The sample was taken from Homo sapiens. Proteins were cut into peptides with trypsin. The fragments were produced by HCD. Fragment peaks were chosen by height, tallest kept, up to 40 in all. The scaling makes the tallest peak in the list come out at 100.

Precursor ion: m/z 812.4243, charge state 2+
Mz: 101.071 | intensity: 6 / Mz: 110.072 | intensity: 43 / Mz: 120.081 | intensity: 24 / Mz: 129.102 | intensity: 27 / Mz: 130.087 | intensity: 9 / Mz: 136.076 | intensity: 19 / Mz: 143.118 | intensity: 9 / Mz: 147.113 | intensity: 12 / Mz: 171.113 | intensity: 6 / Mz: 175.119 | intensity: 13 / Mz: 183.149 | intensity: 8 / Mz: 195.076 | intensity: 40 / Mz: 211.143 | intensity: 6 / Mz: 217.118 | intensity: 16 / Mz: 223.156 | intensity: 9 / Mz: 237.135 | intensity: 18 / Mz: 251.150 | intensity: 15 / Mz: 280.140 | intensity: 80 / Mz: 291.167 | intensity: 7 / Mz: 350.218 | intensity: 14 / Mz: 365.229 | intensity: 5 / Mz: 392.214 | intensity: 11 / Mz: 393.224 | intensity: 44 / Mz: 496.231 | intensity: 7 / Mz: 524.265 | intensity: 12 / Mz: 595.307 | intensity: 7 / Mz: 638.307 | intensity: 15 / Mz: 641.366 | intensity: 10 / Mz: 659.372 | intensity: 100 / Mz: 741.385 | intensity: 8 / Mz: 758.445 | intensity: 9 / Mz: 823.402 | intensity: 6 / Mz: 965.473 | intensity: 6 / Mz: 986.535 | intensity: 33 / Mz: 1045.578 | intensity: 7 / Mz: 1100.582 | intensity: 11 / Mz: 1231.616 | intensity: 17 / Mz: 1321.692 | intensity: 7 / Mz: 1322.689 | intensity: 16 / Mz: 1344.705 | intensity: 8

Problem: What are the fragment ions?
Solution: 147.113 y1 | 291.167 y3 | 392.214 y4 | 659.372 y7 | 758.445 y8 | 986.535 y10 | 1100.582 y11 | 1231.616 y12 | 1344.705 y13 | 741.385 y14++ | 280.140 b2 | 393.224 b3 | 524.265 b4 | 638.307 b5 | 965.473 b8 | 129.102 y1-H2O | 130.087 y1-NH3 | 217.118 y2-NH3 | 641.366 y7-H2O | 365.229 a3 | 143.118 int. GL-CO | 171.113 int. GL | 223.156 int. HL-CO | 251.150 int. HL | 496.231 int. HLMN | 110.072 imm H

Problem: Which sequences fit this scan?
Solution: [+43.0058]-VHLMNPMVPGLTGSK
How sure: 99%
Also possible: n/a

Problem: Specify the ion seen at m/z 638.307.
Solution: The peak at m/z 638.307 comes from b5, that is, the first 5 residues (VHLMN), charge 1+.

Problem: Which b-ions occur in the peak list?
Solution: b2, b3, b4, b5 and b8.

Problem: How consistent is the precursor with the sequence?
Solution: Taking 812.4209 as the calculated m/z, the error equals +4.2 ppm.